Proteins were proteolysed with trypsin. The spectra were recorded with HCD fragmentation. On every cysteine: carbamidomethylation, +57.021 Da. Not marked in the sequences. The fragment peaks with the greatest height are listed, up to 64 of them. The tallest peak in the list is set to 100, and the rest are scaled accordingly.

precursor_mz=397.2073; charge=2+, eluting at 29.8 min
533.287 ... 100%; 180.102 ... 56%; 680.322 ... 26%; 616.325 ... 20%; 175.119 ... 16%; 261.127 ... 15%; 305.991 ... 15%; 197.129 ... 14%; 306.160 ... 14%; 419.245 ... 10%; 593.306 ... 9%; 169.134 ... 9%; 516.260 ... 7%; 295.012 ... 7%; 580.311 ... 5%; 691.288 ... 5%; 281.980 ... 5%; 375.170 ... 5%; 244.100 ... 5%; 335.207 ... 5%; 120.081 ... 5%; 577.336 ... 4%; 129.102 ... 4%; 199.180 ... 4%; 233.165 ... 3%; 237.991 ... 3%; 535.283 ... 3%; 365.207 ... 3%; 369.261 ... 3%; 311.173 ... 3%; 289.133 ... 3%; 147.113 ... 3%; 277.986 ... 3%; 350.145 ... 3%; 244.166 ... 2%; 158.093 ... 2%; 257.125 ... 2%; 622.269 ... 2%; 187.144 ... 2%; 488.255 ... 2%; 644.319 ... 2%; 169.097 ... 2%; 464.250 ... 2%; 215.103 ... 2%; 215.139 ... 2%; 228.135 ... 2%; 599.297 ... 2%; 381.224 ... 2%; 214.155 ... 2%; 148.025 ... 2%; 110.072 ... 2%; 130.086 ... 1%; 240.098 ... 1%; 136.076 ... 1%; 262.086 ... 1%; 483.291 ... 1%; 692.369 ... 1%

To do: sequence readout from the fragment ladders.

The uncharged mass of the precursor at m/z 397.2073 (2+) is 792.400 Da.

y fragments, read from the C-terminus, starting with one water and one proton (19.018):
y1 175.119: +156.101 = R
y2 306.160: +131.041 = M
y3 419.245: +113.085 = L/I
y4 533.287: +114.042 = N
y5 680.322: +147.035 = M(+15.99)
Subtracting the last y ion from MH+: 113.09 = L/I

b series, N-terminal residue first, counted from a proton (1.007):
b2 261.127: +260.120 = a gap that could be L/I + M(+15.99), or P + Y
b3 375.170: +114.043 = N
b4 488.255: +113.085 = L/I
What remains between the final b ion and the whole peptide (MH+, less water)? 287.14 = a gap that could be M + R, or T + W

LM[Oxidation]NLMR, calculated mass 792.399 Da, is the peptide that was matched. Telling L from I takes more than these masses.

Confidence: 0.99
Explained peaks:
mz,ion
158.093,y1-NH3+
175.119,y1+
197.129,b2-CH4SO+
228.135,internal-NL
261.127,b2+
262.086,internal-M[Oxidation]N
289.133,y2-NH3+
306.160,y2+
311.173,b3-CH4SO+
365.207,p-CH4SO++
375.170,b3+
419.245,y3+
488.255,b4+
516.260,y4-NH3+
533.287,y4+
616.325,y5-CH4SO+
680.322,y5+